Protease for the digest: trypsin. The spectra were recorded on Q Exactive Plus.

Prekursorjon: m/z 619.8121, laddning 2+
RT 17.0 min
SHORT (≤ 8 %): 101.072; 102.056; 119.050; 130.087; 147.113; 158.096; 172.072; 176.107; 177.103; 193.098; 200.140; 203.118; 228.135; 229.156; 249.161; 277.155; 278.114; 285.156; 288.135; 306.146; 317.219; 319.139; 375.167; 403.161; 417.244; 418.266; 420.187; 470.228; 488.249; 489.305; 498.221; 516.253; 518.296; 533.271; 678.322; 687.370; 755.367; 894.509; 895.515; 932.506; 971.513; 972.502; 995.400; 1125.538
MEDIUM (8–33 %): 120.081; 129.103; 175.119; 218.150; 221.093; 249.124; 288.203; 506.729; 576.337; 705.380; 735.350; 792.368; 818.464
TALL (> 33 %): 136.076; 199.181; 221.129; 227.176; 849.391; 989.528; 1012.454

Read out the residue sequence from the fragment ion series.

The precursor's neutral mass is 1237.610 Da, given m/z 619.8121 and charge 2+.

Take water plus a proton (19.018) as the start and read the y series from the C-terminus:
y1 175.119: +156.101 = R
y2 288.203: +113.084 = L/I
y3 417.244: +129.041 = E
y4 518.296: +101.052 = T
y5 678.322: +160.026 = C(+57.02)
y6 735.350: +57.028 = G
y7 792.368: +57.018 = G
y8 849.391: +57.023 = G
y9 1012.454: +163.063 = Y
y10 1125.538: +113.084 = L/I
Between the last y ion and the whole peptide (MH+): 113.08 = L/I

The peptide assignment is LLYGGGC[Carbamidomethyl]TEIR, for which the calculated mass is 1237.613 Da. The masses do not tell L from I, so that choice is not read from the ladders.

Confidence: firm
Peak labels: {"175.119": "y1", "288.203": "y2", "417.244": "y3", "518.296": "y4", "678.322": "y5", "735.350": "y6", "792.368": "y7", "849.391": "y8", "1012.454": "y9", "506.729": "y9(2+)", "1125.538": "y10", "227.176": "b2", "498.221": "y9-17(2+)", "199.181": "a2", "172.072": "int(GGG)", "193.098": "int(YG-28)", "221.093": "int(YG)", "249.161": "int(LY-28)", "277.155": "int(LY)", "278.114": "int(YGG)", "102.056": "E immonium", "136.076": "Y immonium"}
Probable co-eluting peptide: TFGNLESATVAK (2+), giving y1 147.113, y2 218.150, b2 249.124, b3 306.146, y3 317.219, y4 418.266, b4 420.187, y5 489.305, b5 533.271, y6 576.337, y7 705.380, y8 818.464, y9 932.506, y10 989.528